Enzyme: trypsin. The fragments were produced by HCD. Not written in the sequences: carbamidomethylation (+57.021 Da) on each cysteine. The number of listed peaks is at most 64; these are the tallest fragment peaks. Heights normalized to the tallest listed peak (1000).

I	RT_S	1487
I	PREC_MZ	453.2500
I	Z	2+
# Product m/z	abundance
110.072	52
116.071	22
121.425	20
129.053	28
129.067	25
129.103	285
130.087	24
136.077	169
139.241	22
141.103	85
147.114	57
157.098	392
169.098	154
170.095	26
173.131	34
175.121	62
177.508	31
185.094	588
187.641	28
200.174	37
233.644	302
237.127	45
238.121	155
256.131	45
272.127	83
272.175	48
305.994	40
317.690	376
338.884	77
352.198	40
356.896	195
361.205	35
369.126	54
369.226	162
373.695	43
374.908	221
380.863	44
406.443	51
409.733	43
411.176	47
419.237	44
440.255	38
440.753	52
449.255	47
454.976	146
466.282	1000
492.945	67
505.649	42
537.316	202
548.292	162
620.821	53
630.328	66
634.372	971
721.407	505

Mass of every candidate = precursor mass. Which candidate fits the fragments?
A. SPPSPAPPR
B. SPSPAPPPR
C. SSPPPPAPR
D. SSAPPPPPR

Choice B, SPSPAPPPR. Matched fragment ions of the b and y series: 9 for A, 13 for B, 8 for C and 6 for D.

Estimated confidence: very high
Fragment assignments: int PA-28 (141.10); a2 (157.10); int PA (169.10); y1 (175.12); b2 (185.09); y4^2+ (233.64); int SPA-18 (238.12); int SPA (256.13); b3 (272.13); y2 (272.18); y6^2+ (317.69); y3-17 (352.20); y7^2+ (361.21); y3 (369.23); y8^2+ (409.73); y4-17 (449.26); y4 (466.28); y5 (537.32); y6 (634.37); y7 (721.41)